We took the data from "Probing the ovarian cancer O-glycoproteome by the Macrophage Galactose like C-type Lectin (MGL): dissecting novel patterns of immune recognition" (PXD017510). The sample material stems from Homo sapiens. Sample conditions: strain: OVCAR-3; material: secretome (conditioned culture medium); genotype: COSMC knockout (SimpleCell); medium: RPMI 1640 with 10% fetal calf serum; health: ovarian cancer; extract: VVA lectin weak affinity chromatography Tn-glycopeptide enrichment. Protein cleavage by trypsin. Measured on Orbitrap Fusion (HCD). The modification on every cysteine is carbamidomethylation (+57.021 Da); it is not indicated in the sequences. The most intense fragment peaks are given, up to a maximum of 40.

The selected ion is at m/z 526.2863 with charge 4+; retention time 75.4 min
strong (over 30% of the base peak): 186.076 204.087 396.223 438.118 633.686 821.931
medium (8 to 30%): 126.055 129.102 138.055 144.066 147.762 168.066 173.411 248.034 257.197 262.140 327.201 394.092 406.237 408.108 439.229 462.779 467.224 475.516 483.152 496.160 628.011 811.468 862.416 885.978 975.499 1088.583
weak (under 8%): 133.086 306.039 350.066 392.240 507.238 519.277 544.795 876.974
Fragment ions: 129.102 -> b_2(2+); 138.055 -> ox HexNAc fragment; 144.066 -> ox HexNAc fragment; 168.066 -> ox HexNAc-2H2O; 186.076 -> ox HexNAc-H2O; 204.087 -> ox HexNAc; 257.197 -> b_2; 262.140 -> y_2; 327.201 -> KPT internal; 406.237 -> b_7(2+); 462.779 -> b_8(2+); 475.516 -> Y0(4+); 519.277 -> y_4; 544.795 -> y_9(2+); 633.686 -> Y0(3+); 811.468 -> b_7; 821.931 -> y_14(2+); 862.416 -> y_7; 876.974 -> b_15(2+); 885.978 -> y_15(2+); 975.499 -> y_8; 1088.583 -> y_9
Match: KKPT(O-HexNAc1)ENIIIDLDKEDK, probability 90%
Theoretical neutral mass: 2101.1154 Da | Precursor mass error: +0.3 ppm | Matched intensity: 61% | Bonds covered: 8 of 15 | Species: Homo sapiens | Residues the ladder does not order: P3-I7, D10-D12, K13-E14